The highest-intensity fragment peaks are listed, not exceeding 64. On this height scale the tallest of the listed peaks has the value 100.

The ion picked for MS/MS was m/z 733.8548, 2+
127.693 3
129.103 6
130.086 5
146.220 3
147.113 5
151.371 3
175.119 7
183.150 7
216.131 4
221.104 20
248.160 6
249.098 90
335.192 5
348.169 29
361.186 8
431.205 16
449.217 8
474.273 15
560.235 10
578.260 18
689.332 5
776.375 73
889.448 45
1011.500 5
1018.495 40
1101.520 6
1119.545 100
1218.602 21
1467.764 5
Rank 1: (-17.03)-QHVTEISEAWQR [99%]
Mods: cyclisation to pyroglutamate on the N-terminus; Elemental formula: C64H95N19O21; Cleavages seen: 7 of 11; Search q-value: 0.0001; Source protein: Ecotropic viral integration site 5 ortholog isoform X1 (LOC113495583, A0A7E5VPF0); Organism: Trichoplusia ni; Order taken from the database: Q1-H2, E8-Q11
Annotated peaks: 1119.545 -> y9, 249.098 -> b2, 776.375 -> y6, 889.448 -> y7, 1018.495 -> y8, 348.169 -> b3, 1218.602 -> y10, 221.104 -> a2, 578.260 -> b5, 431.205 -> b4-18, 560.235 -> b5-18, 449.217 -> b4, 175.119 -> y1, 1101.520 -> y9-18, 689.332 -> y5

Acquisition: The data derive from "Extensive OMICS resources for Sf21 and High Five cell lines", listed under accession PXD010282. Species listed for the study: Spodoptera frugiperda and Trichoplusia ni. Conditions of this sample: strain: High Five; material: cells; extract: tryptic peptides, high pH reversed-phase prefractionated; method: MaxQuant Andromeda peak list, HCD FTMS. The proteins had been digested by trypsin. These are deconvoluted peaks, so an ion of higher charge, the precursor included, can appear at its 1+ m/z.